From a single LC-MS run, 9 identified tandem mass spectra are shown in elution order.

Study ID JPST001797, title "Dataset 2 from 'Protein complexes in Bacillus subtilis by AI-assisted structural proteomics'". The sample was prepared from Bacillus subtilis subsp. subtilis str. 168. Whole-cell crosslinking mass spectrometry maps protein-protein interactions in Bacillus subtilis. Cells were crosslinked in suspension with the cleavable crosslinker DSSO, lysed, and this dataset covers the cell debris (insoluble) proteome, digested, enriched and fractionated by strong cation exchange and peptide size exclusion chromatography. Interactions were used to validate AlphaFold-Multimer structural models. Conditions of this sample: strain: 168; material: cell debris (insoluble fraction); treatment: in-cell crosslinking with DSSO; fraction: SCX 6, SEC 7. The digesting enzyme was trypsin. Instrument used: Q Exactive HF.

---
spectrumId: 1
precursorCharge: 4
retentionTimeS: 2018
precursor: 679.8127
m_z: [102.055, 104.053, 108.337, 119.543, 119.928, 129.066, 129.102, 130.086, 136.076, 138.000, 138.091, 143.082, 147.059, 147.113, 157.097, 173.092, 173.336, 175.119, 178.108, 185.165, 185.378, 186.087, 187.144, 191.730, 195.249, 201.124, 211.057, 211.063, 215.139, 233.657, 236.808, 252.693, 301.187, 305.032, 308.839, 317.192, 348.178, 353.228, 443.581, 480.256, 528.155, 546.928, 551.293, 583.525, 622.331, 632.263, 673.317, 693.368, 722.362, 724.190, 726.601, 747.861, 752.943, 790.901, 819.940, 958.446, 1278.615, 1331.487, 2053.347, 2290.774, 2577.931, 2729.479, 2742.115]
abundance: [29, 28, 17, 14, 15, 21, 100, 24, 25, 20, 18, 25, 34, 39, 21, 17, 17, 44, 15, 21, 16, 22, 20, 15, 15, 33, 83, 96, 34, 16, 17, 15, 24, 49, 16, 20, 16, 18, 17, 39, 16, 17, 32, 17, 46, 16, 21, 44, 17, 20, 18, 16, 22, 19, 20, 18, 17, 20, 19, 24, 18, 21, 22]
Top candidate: AKEEGNDTIMC[+71.0371]ASTGNTSAAAAAYAAR
Assignment confidence: probable
Ion assignments:
622.331 → y6
175.119 → y1
693.368 → y7
480.256 → y4
551.293 → y5
102.055 → immonium E
104.053 → immonium M
136.076 → immonium Y
301.187 → a3
317.192 → y3
958.446 → b9
1278.615 → y14-NH3

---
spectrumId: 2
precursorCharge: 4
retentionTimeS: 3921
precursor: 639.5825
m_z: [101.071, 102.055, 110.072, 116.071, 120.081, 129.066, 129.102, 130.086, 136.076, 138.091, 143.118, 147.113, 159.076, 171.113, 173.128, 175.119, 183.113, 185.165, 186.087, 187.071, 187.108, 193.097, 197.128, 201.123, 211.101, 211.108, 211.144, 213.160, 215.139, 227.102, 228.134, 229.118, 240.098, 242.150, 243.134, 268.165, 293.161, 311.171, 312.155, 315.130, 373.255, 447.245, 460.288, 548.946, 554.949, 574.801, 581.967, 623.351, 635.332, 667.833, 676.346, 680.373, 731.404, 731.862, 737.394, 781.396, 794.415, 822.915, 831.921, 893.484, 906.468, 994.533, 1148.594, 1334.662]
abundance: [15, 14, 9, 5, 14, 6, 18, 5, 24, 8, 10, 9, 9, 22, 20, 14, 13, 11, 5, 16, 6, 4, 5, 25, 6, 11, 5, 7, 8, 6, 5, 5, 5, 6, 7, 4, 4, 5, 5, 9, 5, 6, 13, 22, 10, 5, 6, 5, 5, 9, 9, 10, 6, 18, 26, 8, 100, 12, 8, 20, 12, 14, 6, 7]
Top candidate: LGAGLDHLELEGEQVTVGGGYSVVR
Assignment confidence: secure
Modified residues: none; Residues the ladder does not order: L1-G2, G4-E9, L10-E11, G12-E13
Ion assignments:
794.415 → y8
737.394 → y7
201.123 → int. VT
136.076 → immonium Y
171.113 → b2
173.128 → int. VT-CO
893.484 → y9
731.862 → b14++
187.071 → int. EG
101.071 → immonium Q
102.055 → immonium E
175.119 → y1
994.533 → y10
460.288 → y4
183.113 → int. VT-H2O
906.468 → b9
822.915 → b16-H2O++
143.118 → a2
680.373 → y6
315.130 → int. GEQ
667.833 → b13++
159.076 → int. EG-CO
110.072 → immonium H
215.139 → int. LE-CO
831.921 → b16++
781.396 → b15++
243.134 → int. LE
1334.662 → b13
129.066 → int. GA
187.108 → int. SV
242.150 → b3
1148.594 → b11
447.245 → y9++
229.118 → int. LD
228.134 → int. QV
574.801 → b11++
186.087 → int. GAG
373.255 → y3
623.351 → y5
635.332 → parent-NH3++++

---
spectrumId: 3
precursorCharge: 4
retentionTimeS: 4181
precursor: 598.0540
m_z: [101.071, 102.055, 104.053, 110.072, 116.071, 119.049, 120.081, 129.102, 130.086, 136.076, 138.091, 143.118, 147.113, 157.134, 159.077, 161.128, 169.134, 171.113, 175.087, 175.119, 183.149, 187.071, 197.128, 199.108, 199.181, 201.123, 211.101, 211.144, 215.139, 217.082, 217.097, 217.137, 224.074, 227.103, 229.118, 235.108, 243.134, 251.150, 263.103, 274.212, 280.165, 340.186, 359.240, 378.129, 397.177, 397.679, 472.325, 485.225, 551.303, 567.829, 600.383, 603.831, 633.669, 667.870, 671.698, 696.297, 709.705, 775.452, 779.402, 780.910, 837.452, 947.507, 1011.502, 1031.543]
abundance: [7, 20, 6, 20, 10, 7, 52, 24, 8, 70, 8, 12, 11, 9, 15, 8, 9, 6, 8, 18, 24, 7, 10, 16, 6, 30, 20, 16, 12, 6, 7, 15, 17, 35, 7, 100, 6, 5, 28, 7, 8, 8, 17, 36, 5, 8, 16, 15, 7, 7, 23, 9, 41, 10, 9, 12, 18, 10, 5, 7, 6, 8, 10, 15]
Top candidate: DFDLPELAVHLQPHGAVM(ox)IDR
Assignment confidence: probable
Modified residues: oxidation on M18; Residues the ladder does not order: D1-F2, P5-Q12, P13-D20
Ion assignments:
235.108 → a2
120.081 → immonium F
633.669 → y17+++
378.129 → b3
263.103 → b2
102.055 → immonium E
110.072 → immonium H
175.119 → y1
709.705 → y19+++
1011.502 → y9
340.186 → int. LPE
947.507 → y9-CH4SO
101.071 → immonium Q
104.053 → immonium M

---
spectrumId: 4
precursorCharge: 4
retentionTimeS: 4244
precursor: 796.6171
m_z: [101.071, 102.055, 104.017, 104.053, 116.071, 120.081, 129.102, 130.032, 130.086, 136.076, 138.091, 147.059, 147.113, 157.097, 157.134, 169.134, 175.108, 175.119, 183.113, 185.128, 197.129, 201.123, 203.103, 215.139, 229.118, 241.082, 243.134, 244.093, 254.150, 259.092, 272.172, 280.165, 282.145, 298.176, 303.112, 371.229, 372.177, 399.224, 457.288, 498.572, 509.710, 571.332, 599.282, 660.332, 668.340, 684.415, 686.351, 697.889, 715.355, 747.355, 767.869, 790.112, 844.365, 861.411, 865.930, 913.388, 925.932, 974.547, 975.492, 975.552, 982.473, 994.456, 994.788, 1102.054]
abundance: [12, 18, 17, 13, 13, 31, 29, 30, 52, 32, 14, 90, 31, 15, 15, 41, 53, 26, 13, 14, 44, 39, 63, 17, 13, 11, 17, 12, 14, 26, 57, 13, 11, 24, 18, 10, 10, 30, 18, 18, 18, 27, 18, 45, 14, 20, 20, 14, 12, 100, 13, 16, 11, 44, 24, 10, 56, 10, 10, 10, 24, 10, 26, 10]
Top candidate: TTPVTWDMNC[+71.0371]LEEVC[+71.0371]GAC[+71.0371]SM[+15.9949]VINGKPR
Assignment confidence: probable
Ion assignments:
747.355 → y13++
203.103 → b2
272.172 → y2
925.932 → y16++
175.108 → a2
660.332 → y12++
197.129 → int. PV
861.411 → y15++
169.134 → int. PV-CO
201.123 → int. VT
399.224 → b4
571.332 → y5
175.119 → y1
994.788 → y25+++ 13C
259.092 → int. EE
982.473 → y17++
298.176 → int. TPV
686.351 → b6
684.415 → y6
498.572 → y13+++
599.282 → int. PVTWD
457.288 → y4
102.055 → immonium E
303.112 → int. C[+71.0371]GA
243.134 → int. LE
215.139 → int. LE-CO
668.340 → b6-H2O
183.113 → int. VT-H2O
104.053 → immonium M
280.165 → int. TPV-H2O
229.118 → int. EV
715.355 → y13-CH4SO++
282.145 → b3-H2O
241.082 → int. EE-H2O
994.456 → y25+++
372.177 → int. LEE
371.229 → a4

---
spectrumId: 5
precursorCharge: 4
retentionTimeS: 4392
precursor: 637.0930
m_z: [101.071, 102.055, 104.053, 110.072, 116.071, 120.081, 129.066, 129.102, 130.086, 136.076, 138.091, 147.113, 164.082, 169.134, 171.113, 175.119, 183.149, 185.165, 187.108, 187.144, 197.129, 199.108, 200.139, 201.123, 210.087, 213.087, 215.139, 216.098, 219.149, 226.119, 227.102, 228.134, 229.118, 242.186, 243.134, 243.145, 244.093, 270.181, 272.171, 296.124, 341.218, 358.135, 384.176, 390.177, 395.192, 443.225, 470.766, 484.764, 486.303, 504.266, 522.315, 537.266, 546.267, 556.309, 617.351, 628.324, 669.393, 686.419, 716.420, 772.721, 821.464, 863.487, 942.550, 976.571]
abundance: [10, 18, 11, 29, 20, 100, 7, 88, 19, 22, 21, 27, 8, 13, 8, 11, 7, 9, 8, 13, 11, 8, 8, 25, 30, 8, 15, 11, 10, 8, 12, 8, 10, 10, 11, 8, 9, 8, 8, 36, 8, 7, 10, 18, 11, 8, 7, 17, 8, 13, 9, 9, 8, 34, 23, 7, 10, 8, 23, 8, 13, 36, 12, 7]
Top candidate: NKAEIISTNLQNDQLFVIDLEK
Assignment confidence: probable
Modified residues: none; Residues the ladder does not order: N1-K2, A3-E4, S7-Q14, D19-E21
Ion assignments:
120.081 → immonium F
129.102 → y1-H2O
863.487 → y7
556.309 → b5
147.113 → y1
617.351 → y5
716.420 → y6
130.086 → y1-NH3
102.055 → immonium E
504.266 → y4
669.393 → b6
101.071 → immonium Q
443.225 → b4
226.119 → b2-NH3
243.145 → b2
976.571 → y8
358.135 → int. QND

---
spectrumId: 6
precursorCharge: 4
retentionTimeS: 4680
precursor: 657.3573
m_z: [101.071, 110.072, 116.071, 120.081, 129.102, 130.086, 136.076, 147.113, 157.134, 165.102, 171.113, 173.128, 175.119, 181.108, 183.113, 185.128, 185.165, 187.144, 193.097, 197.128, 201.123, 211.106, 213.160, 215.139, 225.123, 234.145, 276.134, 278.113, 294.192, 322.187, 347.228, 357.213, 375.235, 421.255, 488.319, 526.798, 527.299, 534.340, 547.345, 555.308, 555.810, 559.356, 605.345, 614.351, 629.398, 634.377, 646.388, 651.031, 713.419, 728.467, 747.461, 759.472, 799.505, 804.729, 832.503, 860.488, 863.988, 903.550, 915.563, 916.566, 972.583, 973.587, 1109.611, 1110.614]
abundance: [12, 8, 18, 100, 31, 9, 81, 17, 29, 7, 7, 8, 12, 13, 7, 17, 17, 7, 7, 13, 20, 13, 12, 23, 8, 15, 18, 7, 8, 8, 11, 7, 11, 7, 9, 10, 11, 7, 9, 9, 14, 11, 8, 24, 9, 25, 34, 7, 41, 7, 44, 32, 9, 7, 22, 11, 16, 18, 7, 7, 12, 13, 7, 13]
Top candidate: KTEAALVFQSGFTTNQGVLSSILSK
Assignment confidence: probable
Modified residues: none; Residues the ladder does not order: K1-L6, Q9-Q16, G17-V18, S21-I22
Ion assignments:
120.081 → immonium F
747.461 → y7
713.419 → b7
129.102 → y1-H2O
634.377 → y6
614.351 → b6
903.550 → y9
147.113 → y1
234.145 → y2
101.071 → immonium Q
860.488 → b8
347.228 → y3
130.086 → y1-NH3
547.345 → y5
357.213 → b7++

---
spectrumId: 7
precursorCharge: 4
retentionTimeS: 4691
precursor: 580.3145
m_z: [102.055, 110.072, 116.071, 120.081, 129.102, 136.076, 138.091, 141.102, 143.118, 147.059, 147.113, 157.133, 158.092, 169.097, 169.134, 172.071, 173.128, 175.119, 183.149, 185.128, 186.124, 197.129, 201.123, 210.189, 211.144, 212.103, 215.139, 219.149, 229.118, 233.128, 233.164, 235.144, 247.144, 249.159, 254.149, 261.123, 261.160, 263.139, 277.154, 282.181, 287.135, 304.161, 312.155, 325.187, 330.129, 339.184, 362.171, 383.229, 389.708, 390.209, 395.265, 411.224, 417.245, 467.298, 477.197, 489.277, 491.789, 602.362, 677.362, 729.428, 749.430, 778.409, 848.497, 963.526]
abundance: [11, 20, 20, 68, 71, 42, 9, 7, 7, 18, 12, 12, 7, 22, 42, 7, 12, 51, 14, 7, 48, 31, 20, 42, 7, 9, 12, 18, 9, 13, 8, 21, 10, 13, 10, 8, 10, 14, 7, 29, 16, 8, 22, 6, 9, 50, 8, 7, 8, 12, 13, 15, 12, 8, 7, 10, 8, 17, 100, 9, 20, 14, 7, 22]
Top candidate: GKTPVINGALFVDDLTPYIER
Assignment confidence: probable
Modified residues: none; Residues the ladder does not order: G1-K2, T3-L15, P17-Y18
Ion assignments:
677.362 → y5
120.081 → immonium F
175.119 → y1
339.184 → y5++
186.124 → b2
136.076 → immonium Y
169.097 → b2-NH3
749.430 → b8-H2O
287.135 → y2-NH3
778.409 → y6
417.245 → y3
102.055 → immonium E
330.129 → int. VDD
304.161 → y2
389.708 → y6++
362.171 → int. FVD
158.092 → y1-NH3
477.197 → int. FVDD

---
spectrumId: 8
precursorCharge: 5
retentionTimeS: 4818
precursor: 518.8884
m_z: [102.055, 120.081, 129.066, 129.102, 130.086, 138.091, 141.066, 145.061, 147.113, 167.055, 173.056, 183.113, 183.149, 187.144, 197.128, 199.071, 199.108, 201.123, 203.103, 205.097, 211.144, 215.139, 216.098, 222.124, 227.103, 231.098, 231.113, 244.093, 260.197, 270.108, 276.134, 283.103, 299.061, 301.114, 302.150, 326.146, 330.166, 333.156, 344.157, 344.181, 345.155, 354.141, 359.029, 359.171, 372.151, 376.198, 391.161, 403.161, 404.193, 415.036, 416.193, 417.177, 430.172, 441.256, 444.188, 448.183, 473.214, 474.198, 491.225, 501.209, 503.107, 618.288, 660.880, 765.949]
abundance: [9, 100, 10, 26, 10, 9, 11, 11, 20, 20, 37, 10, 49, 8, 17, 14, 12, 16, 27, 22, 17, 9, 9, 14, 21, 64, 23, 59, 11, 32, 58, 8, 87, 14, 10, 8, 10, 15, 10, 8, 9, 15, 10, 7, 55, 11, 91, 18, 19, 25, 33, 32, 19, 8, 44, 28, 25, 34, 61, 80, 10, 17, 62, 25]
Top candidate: DGAFGAVLTEVPIPEIDKHEVLIK
Assignment confidence: probable
Modified residues: none; Residues the ladder does not order: D1-G2, A6-V7, L8-V11, P12-I13, P14-V21
Ion assignments:
120.081 → immonium F
391.161 → b4
501.209 → b6-H2O
660.880 → y11++
244.093 → b3
276.134 → int. GAF
173.056 → b2
448.183 → b5
129.102 → y1-H2O
765.949 → y13++
147.113 → y1
430.172 → b5-H2O
618.288 → b7
333.156 → int. GAFG
260.197 → y2
145.061 → a2
130.086 → y1-NH3
330.166 → int. TEV
102.055 → immonium E
216.098 → a3
344.181 → int. LTE
187.144 → y3++

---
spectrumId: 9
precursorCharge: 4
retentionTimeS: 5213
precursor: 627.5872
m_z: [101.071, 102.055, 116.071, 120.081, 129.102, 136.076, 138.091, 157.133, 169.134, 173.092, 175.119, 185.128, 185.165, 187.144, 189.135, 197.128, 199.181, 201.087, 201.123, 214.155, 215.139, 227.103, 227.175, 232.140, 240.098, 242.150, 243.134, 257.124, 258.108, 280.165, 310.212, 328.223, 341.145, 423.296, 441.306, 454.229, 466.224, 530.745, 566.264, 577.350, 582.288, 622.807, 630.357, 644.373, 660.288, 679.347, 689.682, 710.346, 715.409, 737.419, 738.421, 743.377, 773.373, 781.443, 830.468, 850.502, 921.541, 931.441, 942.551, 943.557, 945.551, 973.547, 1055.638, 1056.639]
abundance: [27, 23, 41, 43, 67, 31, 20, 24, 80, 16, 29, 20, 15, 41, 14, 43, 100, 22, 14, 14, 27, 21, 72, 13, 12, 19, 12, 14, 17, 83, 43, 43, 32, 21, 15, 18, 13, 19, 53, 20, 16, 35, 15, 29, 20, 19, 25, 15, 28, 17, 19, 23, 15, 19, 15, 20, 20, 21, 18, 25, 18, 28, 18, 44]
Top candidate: LLTLPENIQQLIAEGTLSM(ox)GHGR
Assignment confidence: secure
Modified residues: oxidation on M19; Residues the ladder does not order: P5-N7, I8-Q9, G15-T16, S18-H21
Ion assignments:
199.181 → a2
227.175 → b2
566.264 → y11++
310.212 → b3-H2O
328.223 → b3
622.807 → y12++
341.145 → int. PEN
175.119 → y1
101.071 → immonium Q
689.682 → y19+++
743.377 → y14++
102.055 → immonium E
931.441 → y9
423.296 → b4-H2O
660.288 → y6
679.347 → y13++
781.443 → b7
530.745 → y10++
454.229 → int. LPEN
258.108 → int. AEG
582.288 → int. PENIQ
710.346 → int. PENIQQ
773.373 → y7
441.306 → b4
232.140 → y2
466.224 → y9++
240.098 → int. AEG-H2O